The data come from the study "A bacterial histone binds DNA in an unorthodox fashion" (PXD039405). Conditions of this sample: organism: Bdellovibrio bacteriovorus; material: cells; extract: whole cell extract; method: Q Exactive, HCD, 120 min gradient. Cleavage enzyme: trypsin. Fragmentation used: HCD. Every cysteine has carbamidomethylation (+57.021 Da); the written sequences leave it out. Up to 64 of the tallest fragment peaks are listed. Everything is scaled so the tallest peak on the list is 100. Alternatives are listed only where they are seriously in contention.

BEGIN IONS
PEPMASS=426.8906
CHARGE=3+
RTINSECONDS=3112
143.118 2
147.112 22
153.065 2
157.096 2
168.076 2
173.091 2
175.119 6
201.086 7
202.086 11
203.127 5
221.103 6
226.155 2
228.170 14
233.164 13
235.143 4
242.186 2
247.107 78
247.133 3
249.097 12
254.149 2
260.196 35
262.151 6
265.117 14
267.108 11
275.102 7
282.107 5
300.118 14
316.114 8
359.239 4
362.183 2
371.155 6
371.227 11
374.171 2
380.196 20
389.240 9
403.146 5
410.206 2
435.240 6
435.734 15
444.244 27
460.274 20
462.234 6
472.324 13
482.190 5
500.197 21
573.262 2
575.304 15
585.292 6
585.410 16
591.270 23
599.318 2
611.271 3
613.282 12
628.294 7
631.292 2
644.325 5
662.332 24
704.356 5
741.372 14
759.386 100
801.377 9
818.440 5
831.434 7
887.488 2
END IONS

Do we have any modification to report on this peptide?
No.

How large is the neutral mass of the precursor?
The value is 1277.650 Da, the product of (m/z − 1.00728) and 3.

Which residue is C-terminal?
K (lysine).

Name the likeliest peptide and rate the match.
EYVKPSDAELK
Confidence: 99%

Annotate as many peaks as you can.
759.386 is y7+; 260.196 is y2+; 444.244 is y8++; 662.332 is y6+; 147.112 is y1+; 500.197 is internal PSDAE; 380.196 is y7++; 460.274 is y4+; 575.304 is y5+; 435.734 is y8-NH3++; 300.118 is internal PSD; 265.117 is a2+; 741.372 is y7-H2O+; 228.170 is internal VK; 613.282 is internal PSDAEL; 371.227 is y3-H2O+; 801.377 is b7-H2O+; 389.240 is y3+; 316.114 is internal DAE; 275.102 is b2-H2O+; 201.086 is internal AE; 371.155 is internal PSDA; 435.240 is y8-H2O++; 644.325 is y6-H2O+; 403.146 is internal SDAE; 282.107 is internal PSD-H2O; 704.356 is b6+; 887.488 is y8+; 173.091 is internal AE-CO; 599.318 is b5-H2O+; 226.155 is internal KP; 242.186 is y2-H2O+; 374.171 is b3-H2O+